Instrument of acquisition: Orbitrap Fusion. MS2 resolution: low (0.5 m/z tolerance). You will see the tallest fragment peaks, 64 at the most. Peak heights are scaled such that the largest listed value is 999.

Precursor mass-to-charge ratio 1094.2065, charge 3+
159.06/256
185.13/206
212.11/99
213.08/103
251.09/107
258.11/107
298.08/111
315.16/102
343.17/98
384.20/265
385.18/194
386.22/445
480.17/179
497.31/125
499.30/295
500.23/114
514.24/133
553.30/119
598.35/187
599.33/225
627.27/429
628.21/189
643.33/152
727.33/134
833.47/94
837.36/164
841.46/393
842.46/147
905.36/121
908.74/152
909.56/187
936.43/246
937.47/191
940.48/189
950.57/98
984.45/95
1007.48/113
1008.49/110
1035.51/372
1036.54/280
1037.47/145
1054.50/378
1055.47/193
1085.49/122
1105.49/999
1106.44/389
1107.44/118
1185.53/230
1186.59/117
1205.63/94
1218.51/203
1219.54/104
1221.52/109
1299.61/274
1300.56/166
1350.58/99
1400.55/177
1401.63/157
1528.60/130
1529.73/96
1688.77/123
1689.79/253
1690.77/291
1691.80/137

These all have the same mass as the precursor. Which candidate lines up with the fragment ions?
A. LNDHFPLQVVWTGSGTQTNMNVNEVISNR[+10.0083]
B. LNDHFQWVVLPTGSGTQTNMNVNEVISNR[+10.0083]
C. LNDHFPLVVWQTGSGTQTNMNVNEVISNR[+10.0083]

LNDHFPLVVWQTGSGTQTNMNVNEVISNR[+10.0083], labeled C. Count of matched b and y ions: 17 for A, 16 for B and 19 for C.

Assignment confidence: very strong
Annotation:
y1	185.13
y3	386.22
y4	499.30
y5	598.35
y6	727.33
y7	841.46
y8	940.48
y9	1054.50
y10	1185.53
y11	1299.61
y12	1400.55
y13	1528.60
b3	343.17
b4	480.17
b5	627.27
b7	837.36
b8	936.43
b9	1035.51
b10	1221.52
a3	315.16
b20-H2O++ or b20-NH3++	1105.49
imm W	159.06
y4 M+1	500.23
b5 M+1	628.21
y7 M+1	842.46
y9 M+1	1055.47
y10 M+1	1186.59
y11 M+1	1300.56
y12 M+1	1401.63
y13 M+1	1529.73